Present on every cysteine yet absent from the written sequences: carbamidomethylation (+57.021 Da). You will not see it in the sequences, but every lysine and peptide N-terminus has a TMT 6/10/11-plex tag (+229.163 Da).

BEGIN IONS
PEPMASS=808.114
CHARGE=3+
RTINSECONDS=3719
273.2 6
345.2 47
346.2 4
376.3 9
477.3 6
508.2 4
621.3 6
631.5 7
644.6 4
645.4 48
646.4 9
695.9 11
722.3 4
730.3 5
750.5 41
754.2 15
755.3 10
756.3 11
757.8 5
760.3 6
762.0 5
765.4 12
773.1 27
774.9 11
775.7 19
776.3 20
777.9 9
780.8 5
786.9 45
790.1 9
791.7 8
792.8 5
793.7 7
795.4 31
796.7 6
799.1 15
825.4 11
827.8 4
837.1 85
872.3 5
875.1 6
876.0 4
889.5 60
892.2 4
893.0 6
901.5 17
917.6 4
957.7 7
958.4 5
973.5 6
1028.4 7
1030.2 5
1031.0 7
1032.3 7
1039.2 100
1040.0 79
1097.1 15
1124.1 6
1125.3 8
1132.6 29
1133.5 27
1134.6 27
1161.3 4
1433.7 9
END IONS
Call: N(deam)YLEPGKECVQPATK
Reliability: 98%
Molecular formula: C99[13C]12H179N22[15N]3O32S; Cleavages seen: 12 of 14; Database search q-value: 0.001
Assignments: y1 at 376.3, y2 at 477.3, y4 at 645.4, y9^2+ at 760.3, y11^2+ at 837.1, y12^2+ at 901.5, y14^2+ at 1039.2, b1 at 345.2, b2 at 508.2, b3 at 621.3, b4 at 750.5, b7^2+ at 631.5, b8^2+ at 695.9, b9^2+ at 776.3, b10^2+ at 825.4, b11^2+ at 889.5, b13^2+ at 973.5, y4 M+1 at 646.4

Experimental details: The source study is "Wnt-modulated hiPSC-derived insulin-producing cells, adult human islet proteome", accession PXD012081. The sample under study is from Homo sapiens. Sample details: run type: fraction series; material: hiPSC-derived pancreatic endocrine cells and adult pancreatic islets (mixed in TMT pool); extract: basic pH reversed-phase peptide fraction. Digestion was done with trypsin. MS2 spectra: CID, acquired on Orbitrap Fusion. The fragment scans are low resolution (about ±0.5 m/z).